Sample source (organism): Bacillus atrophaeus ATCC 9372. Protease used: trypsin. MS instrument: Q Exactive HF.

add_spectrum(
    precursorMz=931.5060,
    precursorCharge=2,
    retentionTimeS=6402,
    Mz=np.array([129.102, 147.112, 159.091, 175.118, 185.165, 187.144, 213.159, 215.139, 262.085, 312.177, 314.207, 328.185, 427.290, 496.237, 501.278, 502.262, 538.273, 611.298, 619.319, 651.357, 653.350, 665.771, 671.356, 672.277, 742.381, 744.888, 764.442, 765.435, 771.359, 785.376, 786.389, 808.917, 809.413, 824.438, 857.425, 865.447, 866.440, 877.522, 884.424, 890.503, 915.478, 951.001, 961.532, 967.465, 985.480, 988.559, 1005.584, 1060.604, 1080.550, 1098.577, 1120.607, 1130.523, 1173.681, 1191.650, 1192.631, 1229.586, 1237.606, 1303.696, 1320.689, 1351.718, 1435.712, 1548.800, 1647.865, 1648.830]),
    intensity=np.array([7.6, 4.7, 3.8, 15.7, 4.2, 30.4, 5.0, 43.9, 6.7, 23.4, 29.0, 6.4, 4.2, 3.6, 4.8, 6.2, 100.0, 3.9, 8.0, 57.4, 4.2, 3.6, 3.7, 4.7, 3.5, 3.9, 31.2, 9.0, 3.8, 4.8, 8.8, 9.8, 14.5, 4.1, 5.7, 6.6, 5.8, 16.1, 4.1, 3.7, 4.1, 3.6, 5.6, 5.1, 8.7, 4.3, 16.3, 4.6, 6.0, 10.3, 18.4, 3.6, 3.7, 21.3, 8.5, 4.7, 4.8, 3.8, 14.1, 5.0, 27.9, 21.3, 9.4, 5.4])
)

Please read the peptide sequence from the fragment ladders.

Neutral mass 1860.997 Da (precursor m/z 931.5060, 2+).

y ladder as read from the C-terminus, with water plus a proton (19.018) as the base:
y1 175.118: +156.100 = R
y2 312.177: +137.059 = H
y4 538.273: +226.096 = maybe E + P; order not shown
y5 651.357: +113.084 = L/I
y6 764.442: +113.085 = L/I
y7 877.522: +113.080 = L/I
y8 1005.584: +128.062 = Q
y9 1120.607: +115.023 = D
y10 1191.650: +71.043 = A
y11 1320.689: +129.039 = E
y12 1435.712: +115.023 = D
y13 1548.800: +113.088 = L/I
y14 1647.865: +99.065 = V
Interval from the last y ion to the full peptide (MH+): 214.14 = maybe L/I + T; order not shown

b series | from N-terminus | start H+ (1.007):
b2 215.139: +214.132 = maybe L/I + T; order not shown
b3 314.207: +99.068 = V
b4 427.290: +113.083 = L/I
b6 671.356: +244.066 = maybe D + E; order not shown
b 857.425: +186.069 = maybe W, or A + D, or E + G; order not shown
b 985.480: +128.055 = Q

Reading, N- to C-terminus: <214.132>VLDEADQLLL<226.096>HR (unresolved stretches are given as masses). Each L may be isoleucine.

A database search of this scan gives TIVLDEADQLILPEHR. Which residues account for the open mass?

The gap of 214.132 is TI, calculated 214.132.
The gap of 226.096 is PE, calculated 226.095.
Calculated mass 1860.995 Da; observed 1860.997 Da.

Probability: 99%
Fragment annotation: 175.118 y1; 312.177 y2; 538.273 y4; 651.357 y5; 764.442 y6; 877.522 y7; 1005.584 y8; 1120.607 y9; 1191.650 y10; 1320.689 y11; 1435.712 y12; 1548.800 y13; 1647.865 y14; 824.438 y14++; 215.139 b2; 314.207 b3; 427.290 b4; 671.356 b6; 857.425 b8; 985.480 b9; 988.559 y8-NH3; 653.350 b6-H2O; 967.465 b9-H2O; 1080.550 b10-H2O; 187.144 a2; 185.165 int(IV-CO); 213.159 int(IV); 328.185 int(VLD)